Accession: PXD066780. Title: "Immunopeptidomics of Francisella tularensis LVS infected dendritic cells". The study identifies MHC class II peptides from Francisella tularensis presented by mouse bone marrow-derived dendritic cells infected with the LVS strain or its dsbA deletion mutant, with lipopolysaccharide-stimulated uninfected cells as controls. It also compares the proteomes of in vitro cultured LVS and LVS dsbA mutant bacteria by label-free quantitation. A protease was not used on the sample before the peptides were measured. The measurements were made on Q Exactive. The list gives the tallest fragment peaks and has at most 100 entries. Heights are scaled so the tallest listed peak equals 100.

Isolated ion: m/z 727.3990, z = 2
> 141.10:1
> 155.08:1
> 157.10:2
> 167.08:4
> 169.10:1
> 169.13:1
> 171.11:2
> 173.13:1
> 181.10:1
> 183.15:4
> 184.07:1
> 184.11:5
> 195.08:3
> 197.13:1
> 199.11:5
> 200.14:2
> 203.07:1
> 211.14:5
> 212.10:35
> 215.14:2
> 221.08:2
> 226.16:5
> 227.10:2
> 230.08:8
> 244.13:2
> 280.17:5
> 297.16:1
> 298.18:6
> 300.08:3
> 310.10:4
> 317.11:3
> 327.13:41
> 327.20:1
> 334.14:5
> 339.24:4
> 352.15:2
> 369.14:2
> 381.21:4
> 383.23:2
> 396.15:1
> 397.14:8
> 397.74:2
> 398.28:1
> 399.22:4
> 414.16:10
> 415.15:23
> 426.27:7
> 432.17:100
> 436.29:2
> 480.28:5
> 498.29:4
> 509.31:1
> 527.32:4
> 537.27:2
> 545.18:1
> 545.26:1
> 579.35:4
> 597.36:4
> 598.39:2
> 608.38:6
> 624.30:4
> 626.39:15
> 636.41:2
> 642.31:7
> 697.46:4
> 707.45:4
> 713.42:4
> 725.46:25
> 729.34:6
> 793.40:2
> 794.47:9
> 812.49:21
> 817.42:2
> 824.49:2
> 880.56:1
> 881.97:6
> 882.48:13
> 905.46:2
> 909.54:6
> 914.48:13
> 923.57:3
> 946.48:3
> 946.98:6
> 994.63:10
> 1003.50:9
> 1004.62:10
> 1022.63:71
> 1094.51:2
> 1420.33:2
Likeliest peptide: KPTVTVVSPLPNDS (almost certain, 99%)
Formula: C64H108N16O22
Theoretical neutral mass: 1452.7824 Da
Explained intensity: 78%
Bonds covered: 10 of 13
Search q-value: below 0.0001
Organism: Mus musculus
Fragment annotation:
171.11  int. PT-CO
181.10  int. PT-H2O
183.15  int. PL-CO
184.11  int. PN-CO
199.11  int. PT
203.07  y2-H2O
211.14  int. PL
212.10  int. PN
221.08  y2
226.16  b2
230.08  int. ND
280.17  int. PTV-H2O
298.18  int. PTV
317.11  y3-H2O
327.13  int. PND
327.20  b3
383.23  int. VVSP
397.74  b8-H2O^2+
398.28  a4
399.22  int. PTVT
414.16  y4-H2O
415.15  y4-NH3
426.27  b4
432.17  y4
498.29  int. PTVTV
509.31  b5-H2O
527.32  b5
537.27  int. PLPND
545.26  y5
597.36  int. PTVTVV
598.39  a6
608.38  b6-H2O
624.30  y6-H2O
626.39  b6
642.31  y6
697.46  a7
707.45  b7-H2O
725.46  b7
729.34  y7
794.47  b8-H2O
812.49  b8
909.54  b9
994.63  a10
1004.62  b10-H2O
1022.63  b10